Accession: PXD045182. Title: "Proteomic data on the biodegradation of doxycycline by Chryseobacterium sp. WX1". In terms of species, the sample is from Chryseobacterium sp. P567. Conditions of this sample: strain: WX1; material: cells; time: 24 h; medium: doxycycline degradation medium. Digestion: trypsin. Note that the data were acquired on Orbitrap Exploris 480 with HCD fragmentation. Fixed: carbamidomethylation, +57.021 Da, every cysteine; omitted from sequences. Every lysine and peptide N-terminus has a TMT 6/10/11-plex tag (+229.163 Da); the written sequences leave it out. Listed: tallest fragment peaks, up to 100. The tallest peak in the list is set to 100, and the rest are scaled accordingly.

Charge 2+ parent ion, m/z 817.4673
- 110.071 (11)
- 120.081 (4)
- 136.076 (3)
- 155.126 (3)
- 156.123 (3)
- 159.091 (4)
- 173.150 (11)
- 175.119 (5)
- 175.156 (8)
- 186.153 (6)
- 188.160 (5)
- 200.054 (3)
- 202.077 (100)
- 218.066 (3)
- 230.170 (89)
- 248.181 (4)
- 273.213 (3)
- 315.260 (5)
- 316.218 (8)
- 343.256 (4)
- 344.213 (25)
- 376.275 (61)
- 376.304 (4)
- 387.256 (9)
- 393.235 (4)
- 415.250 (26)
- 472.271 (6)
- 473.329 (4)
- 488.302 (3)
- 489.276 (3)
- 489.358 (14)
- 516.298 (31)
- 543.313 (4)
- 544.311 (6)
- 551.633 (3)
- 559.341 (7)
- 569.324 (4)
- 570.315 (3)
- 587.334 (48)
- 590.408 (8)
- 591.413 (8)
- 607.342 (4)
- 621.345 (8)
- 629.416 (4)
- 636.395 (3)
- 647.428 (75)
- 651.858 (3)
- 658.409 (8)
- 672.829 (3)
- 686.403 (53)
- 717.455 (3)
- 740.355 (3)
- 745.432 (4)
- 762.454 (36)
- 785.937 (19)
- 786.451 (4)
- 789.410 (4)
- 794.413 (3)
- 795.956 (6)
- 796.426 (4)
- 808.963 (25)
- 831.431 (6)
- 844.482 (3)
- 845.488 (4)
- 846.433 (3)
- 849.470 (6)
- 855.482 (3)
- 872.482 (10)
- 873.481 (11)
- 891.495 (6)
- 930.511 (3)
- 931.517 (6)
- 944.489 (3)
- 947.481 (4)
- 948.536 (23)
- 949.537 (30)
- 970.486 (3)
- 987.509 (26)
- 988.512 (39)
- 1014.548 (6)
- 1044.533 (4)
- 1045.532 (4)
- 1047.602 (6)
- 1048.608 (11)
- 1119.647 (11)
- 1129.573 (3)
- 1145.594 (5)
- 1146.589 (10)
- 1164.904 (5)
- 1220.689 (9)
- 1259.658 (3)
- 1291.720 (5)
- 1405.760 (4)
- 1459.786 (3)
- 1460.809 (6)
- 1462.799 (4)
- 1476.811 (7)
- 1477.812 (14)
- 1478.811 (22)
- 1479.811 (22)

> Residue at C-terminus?
Lysine (K).

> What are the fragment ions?
- 230.170: intact tag
- 647.428: y4
- 376.275: y1
- 686.403: b5
- 587.334: b4
- 762.454: y5
- 516.298: b3
- 987.509: b7
- 415.250: b2
- 808.963: precursor-17(2+)
- 344.213: b1
- 948.536: y6
- 489.358: y2
- 872.482: b6
- 387.256: a2
- 590.408: y3
- 658.409: a5
- 316.218: a1
- 559.341: a4
- 1047.602: y7
- 931.517: y6-17
- 569.324: b4-18
- 629.416: y4-18
- 1045.532: b8+i
- 159.091: imm. W
- 1044.533: b8
- 745.432: y5-17
- 488.302: a3
- 844.482: a6
- 970.486: b7-17

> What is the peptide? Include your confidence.
NATAVWN[+0.9840]GTIK
Certainty: secure